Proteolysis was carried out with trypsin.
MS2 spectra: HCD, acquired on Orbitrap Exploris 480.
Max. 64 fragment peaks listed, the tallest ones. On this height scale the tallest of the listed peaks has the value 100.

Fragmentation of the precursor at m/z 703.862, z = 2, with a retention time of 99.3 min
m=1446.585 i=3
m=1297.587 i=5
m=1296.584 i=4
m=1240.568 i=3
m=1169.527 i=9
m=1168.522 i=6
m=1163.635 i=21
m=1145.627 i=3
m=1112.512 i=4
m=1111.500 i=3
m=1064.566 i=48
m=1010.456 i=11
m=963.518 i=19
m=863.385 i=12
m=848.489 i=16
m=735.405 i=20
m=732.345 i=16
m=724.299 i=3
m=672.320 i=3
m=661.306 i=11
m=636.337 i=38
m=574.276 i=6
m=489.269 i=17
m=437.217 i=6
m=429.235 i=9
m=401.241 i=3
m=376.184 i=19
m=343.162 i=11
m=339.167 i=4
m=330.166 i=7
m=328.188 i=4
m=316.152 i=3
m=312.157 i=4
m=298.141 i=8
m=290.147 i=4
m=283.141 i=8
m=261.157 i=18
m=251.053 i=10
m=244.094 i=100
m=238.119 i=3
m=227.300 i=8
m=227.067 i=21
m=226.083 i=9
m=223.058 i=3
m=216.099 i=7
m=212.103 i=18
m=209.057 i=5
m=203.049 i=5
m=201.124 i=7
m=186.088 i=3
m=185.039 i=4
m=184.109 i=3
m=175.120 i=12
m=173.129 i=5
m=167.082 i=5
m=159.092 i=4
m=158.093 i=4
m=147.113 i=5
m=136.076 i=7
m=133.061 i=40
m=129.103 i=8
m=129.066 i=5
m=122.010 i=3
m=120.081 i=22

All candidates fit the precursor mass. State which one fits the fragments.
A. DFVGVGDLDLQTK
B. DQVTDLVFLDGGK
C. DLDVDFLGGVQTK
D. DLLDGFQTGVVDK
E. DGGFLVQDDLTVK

B, peptide DQVTDLVFLDGGK. For the b and y ions, the match counts are 1 for A, 13 for B, 1 for C, 2 for D and 1 for E.

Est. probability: 0.99
Annotated peaks: 147.113: y1+, 261.157: y3+, 376.184: y4+, 489.269: y5+, 636.337: y6+, 735.405: y7+, 848.489: y8+, 963.518: y9+, 1064.566: y10+, 1163.635: y11+, 244.094: b2+, 343.162: b3+, 672.320: b6+, 129.103: y1-H2O+, 1145.627: y11-H2O+, 226.083: b2-H2O+, 227.067: b2-NH3+, 216.099: a2+, 173.129: internal-VT-CO, 201.124: internal-VT, 298.141: internal-VTD-H2O, 312.157: internal-TDL-H2O, 316.152: internal-VTD, 328.188: internal-DLV, 330.166: internal-TDL, 429.235: internal-VTDL, 120.081: Imm-F